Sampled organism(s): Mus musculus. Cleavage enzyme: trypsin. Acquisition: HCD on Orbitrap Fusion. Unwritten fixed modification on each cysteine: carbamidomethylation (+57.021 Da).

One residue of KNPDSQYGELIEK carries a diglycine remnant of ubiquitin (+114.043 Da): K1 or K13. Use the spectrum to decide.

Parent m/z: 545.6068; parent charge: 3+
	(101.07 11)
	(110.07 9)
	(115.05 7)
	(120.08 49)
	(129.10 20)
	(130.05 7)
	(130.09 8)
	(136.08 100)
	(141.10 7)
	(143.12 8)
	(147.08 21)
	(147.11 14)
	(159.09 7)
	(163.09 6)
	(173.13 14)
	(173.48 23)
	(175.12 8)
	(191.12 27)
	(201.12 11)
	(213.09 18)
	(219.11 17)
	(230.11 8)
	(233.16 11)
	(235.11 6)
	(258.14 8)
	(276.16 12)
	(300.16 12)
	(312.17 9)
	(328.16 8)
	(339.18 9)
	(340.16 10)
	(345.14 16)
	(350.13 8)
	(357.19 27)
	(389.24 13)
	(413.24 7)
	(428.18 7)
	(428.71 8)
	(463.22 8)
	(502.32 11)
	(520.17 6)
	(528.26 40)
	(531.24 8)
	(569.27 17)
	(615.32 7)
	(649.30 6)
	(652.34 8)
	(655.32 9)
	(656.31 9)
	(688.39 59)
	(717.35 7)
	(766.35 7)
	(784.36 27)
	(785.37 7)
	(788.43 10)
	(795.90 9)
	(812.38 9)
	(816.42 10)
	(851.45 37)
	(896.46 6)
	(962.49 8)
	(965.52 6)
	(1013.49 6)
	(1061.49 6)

Position of the modification: K1. Written out: K[GG]NPDSQYGELIEK. b2+ at 357.19, y6+ at 688.39 and y7+ at 851.45: consistent with K1, not with K13.

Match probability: 99%
Explained peaks:
immonium Q	101.07
y1-H2O+	129.10
y1-NH3+	130.09
immonium Y	136.08
y1+	147.11
int(PD)	213.09
b3-NH3++	219.11
y2-H2O+	258.14
y2+	276.16
int(GEL)	300.16
b2-H2O+	339.18
b2-NH3+	340.16
int(YGE)	350.13
b2+	357.19
y3+	389.24
int(GELI)	413.24
int(PDSQ)	428.18
y4+	502.32
b4+	569.27
b5+	656.31
y6+	688.39
b6-H2O+	766.35
b6+	784.36
y7+	851.45
y8-NH3+	962.49